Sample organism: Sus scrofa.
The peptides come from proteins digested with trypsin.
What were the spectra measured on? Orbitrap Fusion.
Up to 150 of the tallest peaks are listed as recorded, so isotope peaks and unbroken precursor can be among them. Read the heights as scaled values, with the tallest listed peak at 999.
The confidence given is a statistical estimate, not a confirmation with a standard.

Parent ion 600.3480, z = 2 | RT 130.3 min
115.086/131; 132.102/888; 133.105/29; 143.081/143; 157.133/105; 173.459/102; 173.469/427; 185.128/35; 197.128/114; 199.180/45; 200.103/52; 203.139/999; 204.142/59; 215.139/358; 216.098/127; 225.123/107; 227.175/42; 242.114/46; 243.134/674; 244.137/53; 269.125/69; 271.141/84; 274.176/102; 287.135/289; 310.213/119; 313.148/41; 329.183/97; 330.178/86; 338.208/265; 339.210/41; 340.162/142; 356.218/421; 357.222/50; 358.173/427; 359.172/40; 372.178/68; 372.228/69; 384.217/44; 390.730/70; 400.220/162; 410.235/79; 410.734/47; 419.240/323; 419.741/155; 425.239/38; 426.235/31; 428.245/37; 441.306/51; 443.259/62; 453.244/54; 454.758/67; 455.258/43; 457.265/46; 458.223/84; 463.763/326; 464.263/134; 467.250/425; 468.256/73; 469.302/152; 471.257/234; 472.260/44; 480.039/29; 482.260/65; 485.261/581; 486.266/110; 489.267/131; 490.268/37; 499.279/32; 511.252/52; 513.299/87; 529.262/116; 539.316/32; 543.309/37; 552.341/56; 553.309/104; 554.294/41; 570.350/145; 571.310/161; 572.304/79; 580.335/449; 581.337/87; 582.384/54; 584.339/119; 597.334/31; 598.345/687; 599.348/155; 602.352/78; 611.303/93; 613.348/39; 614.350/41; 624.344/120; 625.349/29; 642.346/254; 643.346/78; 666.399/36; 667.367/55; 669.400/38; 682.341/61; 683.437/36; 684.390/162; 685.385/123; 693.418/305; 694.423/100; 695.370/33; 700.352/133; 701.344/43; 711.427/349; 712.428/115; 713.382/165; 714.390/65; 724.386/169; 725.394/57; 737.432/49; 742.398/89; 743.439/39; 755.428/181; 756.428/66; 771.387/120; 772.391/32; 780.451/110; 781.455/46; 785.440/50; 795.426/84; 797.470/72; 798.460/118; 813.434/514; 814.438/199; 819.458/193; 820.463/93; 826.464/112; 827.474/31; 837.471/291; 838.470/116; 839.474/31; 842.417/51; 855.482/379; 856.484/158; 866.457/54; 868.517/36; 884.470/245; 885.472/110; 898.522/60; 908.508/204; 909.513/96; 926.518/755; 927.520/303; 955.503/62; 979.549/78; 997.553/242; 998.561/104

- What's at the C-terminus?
  Leucine or isoleucine (L/I)

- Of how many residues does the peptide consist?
  The peptide has 12 residues.

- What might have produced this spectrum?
  * ELIEIISGAAAL (99%)

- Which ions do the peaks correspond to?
  132.102: y1, 203.139: y2, 274.176: y3, 489.267: y6, 602.352: y7, 243.134: b2, 356.218: b3, 485.261: b4, 598.345: b5, 711.427: b6, 798.460: b7, 855.482: b8, 926.518: b9, 997.553: b10, 185.128: y2-H2O, 471.257: y6-H2O, 584.339: y7-H2O, 826.464: y9-H2O, 225.123: b2-H2O, 338.208: b3-H2O, 467.250: b4-H2O, 580.335: b5-H2O, 693.418: b6-H2O, 780.451: b7-H2O, 837.471: b8-H2O, 908.508: b9-H2O, 979.549: b10-H2O, 215.139: a2, 457.265: a4, 570.350: a5, 683.437: a6, 898.522: a9, 115.086: internal-AA-CO, 143.081: internal-AA, 199.180: internal-LI-CO, 200.103: internal-GAA, 216.098: internal-SGA, 227.175: internal-LI, 271.141: internal-GAAA, 287.135: internal-SGAA, 329.183: internal-ISGA, 469.302: internal-LIEI, 133.105: y1 isotope, 204.142: y2 isotope, 244.137: b2 isotope, 339.210: b3-H2O isotope, 357.222: b3 isotope, 468.256: b4-H2O isotope, 472.260: y6-H2O isotope, 486.266: b4 isotope, 490.268: y6 isotope, 581.337: b5-H2O isotope, 599.348: b5 isotope, 694.423: b6-H2O isotope, 712.428: b6 isotope, 781.455: b7-H2O isotope, 827.474: y9-H2O isotope, 838.470: b8-H2O isotope, 839.474: b8-H2O 2nd isotope, 856.484: b8 isotope, 909.513: b9-H2O isotope, 927.520: b9 isotope, 998.561: b10 isotope

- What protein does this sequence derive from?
  ATP synthase subunit gamma (ATP5F1C, A0A4X1T8N4), residues 286 to 297; the same sequence is also encoded elsewhere (other genes: 2).

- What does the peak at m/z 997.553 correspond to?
  The annotation at m/z 997.553 is b10, which stands for the first 10 residues (ELIEIISGAA), charge 1+.

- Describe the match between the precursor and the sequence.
  m/z (calc) = 600.3477; error = +0.5 ppm.

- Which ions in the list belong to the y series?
  y1, y2, y3, y6 and y7.